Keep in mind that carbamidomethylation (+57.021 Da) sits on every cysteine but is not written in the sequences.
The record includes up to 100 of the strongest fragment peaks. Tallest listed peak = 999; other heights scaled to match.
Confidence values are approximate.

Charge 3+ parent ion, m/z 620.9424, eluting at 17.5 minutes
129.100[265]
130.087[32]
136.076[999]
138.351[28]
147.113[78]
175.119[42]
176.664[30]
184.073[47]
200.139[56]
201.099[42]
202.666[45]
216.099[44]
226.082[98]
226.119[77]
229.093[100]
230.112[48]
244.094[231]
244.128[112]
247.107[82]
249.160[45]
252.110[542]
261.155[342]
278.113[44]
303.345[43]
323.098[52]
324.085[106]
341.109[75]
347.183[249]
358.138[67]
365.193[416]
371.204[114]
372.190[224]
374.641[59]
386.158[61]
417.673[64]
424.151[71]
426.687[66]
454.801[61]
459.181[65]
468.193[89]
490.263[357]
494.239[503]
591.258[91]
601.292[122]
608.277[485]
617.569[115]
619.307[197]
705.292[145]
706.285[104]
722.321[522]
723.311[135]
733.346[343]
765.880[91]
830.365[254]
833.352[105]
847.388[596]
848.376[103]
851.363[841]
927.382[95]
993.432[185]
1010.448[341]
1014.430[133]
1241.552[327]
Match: HNLENNEYNNETQNK [0.99]
Molecular formula: C75H113N25O31
Explained intensity: 79%
Cleavages seen: 12 of 14
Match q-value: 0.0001
Species: Plasmodium falciparum
Neutral mass: 1859.805 Da
Matched peaks: y1-NH3 = 130.087 | Imm-Y = 136.076 | y1 = 147.113 | internal NN-CO = 201.099 | internal EN-CO = 216.099 | internal EN-H2O = 226.082 | internal NN = 229.093 | internal TQ = 230.112 | internal EN = 244.094 | y2-NH3 = 244.128 | b2 = 252.110 | y2 = 261.155 | internal YN = 278.113 | b3-H2O = 347.183 | internal ENN = 358.138 | b3 = 365.193 | y3-H2O = 371.204 | y3-NH3 = 372.190 | b7-NH3^2+ = 417.673 | internal NNET = 459.181 | y4 = 490.263 | b4 = 494.239 | b5-NH3 = 591.258 | y5-H2O = 601.292 | b5 = 608.277 | y5 = 619.307 | b6-NH3 = 705.292 | b6 = 722.321 | y6 = 733.346 | y7-NH3 = 830.365 | b7-H2O = 833.352 | y7 = 847.388 | b7 = 851.363 | y8-NH3 = 993.432 | y8 = 1010.448 | b8 = 1014.430

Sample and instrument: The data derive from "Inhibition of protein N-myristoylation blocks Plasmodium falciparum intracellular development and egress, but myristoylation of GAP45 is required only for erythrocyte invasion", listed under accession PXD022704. Material from Plasmodium falciparum 3D7 was analysed. Sample conditions: strain: 3D7; material: schizont-stage parasites (saponin-lysed infected erythrocytes); treatment: vehicle (DMSO); time: 11 hours labelling, 34 to 45 hours post-invasion; medium: RPMI 1640 with Albumax II; extract: YnMyr-labelled proteins, neutravidin enriched. The digesting enzyme was trypsin. Mass spectrometer: Q Exactive.